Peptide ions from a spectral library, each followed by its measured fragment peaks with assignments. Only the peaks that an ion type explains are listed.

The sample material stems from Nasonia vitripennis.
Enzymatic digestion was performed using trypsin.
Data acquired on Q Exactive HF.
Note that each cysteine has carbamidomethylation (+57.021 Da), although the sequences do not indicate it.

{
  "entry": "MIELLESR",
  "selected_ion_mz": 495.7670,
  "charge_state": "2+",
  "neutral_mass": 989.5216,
  "ions": {"84.045": [6, "Imm-E-18"],"86.097": [92, "Imm-L/I"],"102.055": [6, "Imm-E"],"104.053": [26, "Imm-M"],"175.119": [19, "y1"],"217.136": [100, "a2"],"244.131": [3, "y4-17^2"],"245.130": [25, "b2"],"262.150": [16, "y2"],"346.174": [2, "a3"],"374.168": [10, "b3"],"391.193": [9, "y3"],"487.260": [2, "b4"],"504.277": [14, "y4"],"617.358": [23, "y5"],"728.386": [7, "y6-18"],"746.402": [71, "y6"],"859.491": [8, "y7"]}
}
Posterior probability: 0.99

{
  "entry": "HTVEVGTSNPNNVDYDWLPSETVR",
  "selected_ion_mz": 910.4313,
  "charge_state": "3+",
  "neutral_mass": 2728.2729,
  "ions": {"201.123": [5, "int TV"],"212.103": [7, "int NP"],"214.118": [45, "int NV"],"239.114": [8, "b2"],"344.683": [6, "y6^2"],"375.235": [5, "y3"],"425.213": [4, "int PNNV"],"467.224": [5, "b4"],"540.242": [7, "int PNNVD"],"566.292": [10, "b5"],"617.279": [6, "b12-17^2"],"625.787": [8, "b12^2"],"666.818": [5, "b13-17^2"],"675.327": [8, "b13^2"],"688.362": [100, "y6"],"724.362": [8, "b7"],"793.381": [5, "b8-18"],"801.450": [26, "y7"],"811.393": [7, "b8"],"907.422": [15, "b9-18"],"925.434": [30, "b9"],"987.524": [22, "y8"],"1102.554": [19, "y9"],"1248.572": [39, "y10-17"],"1265.615": [14, "y10"],"1380.638": [34, "y11"],"1461.689": [5, "y12-18"],"1462.682": [6, "y12-17"],"1464.671": [5, "b14"],"1479.707": [7, "y12"],"1593.734": [3, "y13"],"1742.769": [9, "b16"]}
}
Posterior probability: 0.99

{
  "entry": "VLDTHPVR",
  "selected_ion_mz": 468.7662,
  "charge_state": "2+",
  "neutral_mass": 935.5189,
  "ions": {"70.066": [30, "Imm-P"],"72.081": [100, "Imm-V"],"86.097": [88, "Imm-L/I"],"110.071": [48, "Imm-H"],"175.119": [13, "y1"],"185.164": [95, "a2"],"213.160": [25, "b2"],"254.652": [14, "y4^2"],"305.174": [11, "y5^2"],"362.689": [11, "y6^2"],"371.237": [61, "y3"],"419.232": [27, "y7^2"],"508.298": [31, "y4"],"609.345": [44, "y5"],"724.369": [63, "y6"]}
}
Posterior probability: 0.99

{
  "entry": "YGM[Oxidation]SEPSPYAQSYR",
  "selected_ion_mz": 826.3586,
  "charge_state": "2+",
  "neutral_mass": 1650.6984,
  "ions": {"129.113": [2, "Imm-R"],"136.076": [9, "Imm-Y"],"158.092": [2, "y1-17"],"175.119": [42, "y1"],"193.097": [8, "a2"],"221.092": [6, "b2"],"287.135": [3, "int AQS"],"368.125": [11, "b3"],"425.212": [4, "y3"],"486.231": [4, "y8^2"],"520.200": [5, "b5-64"],"553.271": [4, "y4"],"566.188": [8, "b5-18"],"584.200": [4, "b5"],"624.308": [5, "y5"],"884.425": [14, "y7"],"971.458": [4, "y8"],"1068.509": [100, "y9"],"1197.558": [6, "y10"],"1266.574": [2, "y11-18"],"1284.581": [11, "y11"]}
}
Posterior probability: 0.99

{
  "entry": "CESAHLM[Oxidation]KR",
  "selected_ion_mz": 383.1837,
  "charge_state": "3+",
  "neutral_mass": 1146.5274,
  "ions": {"84.045": [14, "Imm-E-18"],"84.081": [100, "Imm-K-17"],"86.097": [22, "Imm-L/I"],"110.072": [90, "Imm-H"],"112.087": [4, "Imm-R-17"],"133.043": [54, "a1"],"175.119": [56, "y1"],"250.171": [5, "y4-64^2"],"262.085": [40, "a2"],"273.654": [27, "y4-17^2"],"278.125": [5, "int SAH-18"],"282.170": [11, "y4^2"],"290.081": [6, "b2"],"293.107": [11, "b5^2"],"296.135": [15, "int SAH"],"303.213": [14, "y2"],"318.698": [36, "y5-64^2"],"350.700": [49, "y5^2"],"361.850": [14, "parent-64^3"],"377.180": [5, "parent-18^3"],"377.507": [14, "parent-17^3"],"377.842": [15, "parent-17^3 iso1"],"386.253": [21, "y3-64"],"397.735": [62, "y7-64^2"],"429.735": [69, "y7^2"],"430.139": [6, "b4-18"],"450.251": [21, "y3"],"485.250": [35, "y8-18^2"],"494.257": [22, "y8^2"],"499.336": [24, "y4-64"],"546.301": [82, "y4-17"],"563.333": [31, "y4"],"585.205": [6, "b5"],"700.392": [6, "y5"]}
}
Posterior probability: 0.99